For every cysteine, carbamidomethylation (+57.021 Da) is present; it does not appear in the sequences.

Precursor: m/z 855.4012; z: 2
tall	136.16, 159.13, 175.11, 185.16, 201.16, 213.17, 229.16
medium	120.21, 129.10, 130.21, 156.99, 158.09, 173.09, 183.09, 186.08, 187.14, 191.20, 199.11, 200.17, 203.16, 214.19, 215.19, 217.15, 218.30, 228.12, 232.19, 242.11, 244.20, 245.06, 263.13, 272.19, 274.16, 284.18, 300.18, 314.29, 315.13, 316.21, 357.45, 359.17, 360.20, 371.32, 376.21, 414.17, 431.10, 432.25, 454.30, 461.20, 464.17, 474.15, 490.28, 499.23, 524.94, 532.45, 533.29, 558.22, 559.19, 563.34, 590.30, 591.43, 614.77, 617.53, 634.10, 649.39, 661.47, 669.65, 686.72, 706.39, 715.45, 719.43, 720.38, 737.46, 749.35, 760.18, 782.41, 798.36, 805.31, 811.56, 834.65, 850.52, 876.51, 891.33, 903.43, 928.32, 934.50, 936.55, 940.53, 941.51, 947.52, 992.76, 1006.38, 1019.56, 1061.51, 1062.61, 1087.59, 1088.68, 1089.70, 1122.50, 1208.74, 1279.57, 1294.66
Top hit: VEMAAFNAAVTDWER, very high, 99%
Molecular formula: C75H112N20O24S; Theoretical neutral mass: 1708.7879 Da; Bond coverage: 11 of 14; Observed mass: 1708.788 Da; Order not fixed by the main ion series: V1-E2, T11-D12, W13-E14
Explained peaks: {"120.21": "imm. F", "159.13": "imm. W", "175.11": "y1", "201.16": "a2", "229.16": "b2", "360.20": "b3", "431.10": "b4", "490.28": "y3", "649.39": "b6", "706.39": "y5", "805.31": "y6", "876.51": "y7", "947.52": "y8", "1061.51": "y9", "1062.61": "y9 iso1", "1087.59": "b11-H2O", "1088.68": "b11-H2O iso1", "1208.74": "y10", "1279.57": "y11"}

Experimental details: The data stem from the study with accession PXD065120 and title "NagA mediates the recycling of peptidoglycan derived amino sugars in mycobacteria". The sample was obtained from Mycolicibacterium smegmatis. Sample conditions: material: whole cells; medium: Middlebrook 7H9; time: mid-exponential phase (OD600 0.8); genotype: wild type. Peptides were generated by digestion with trypsin. Acquired on Orbitrap Fusion. Expect fragment mass errors of up to 0.5 m/z.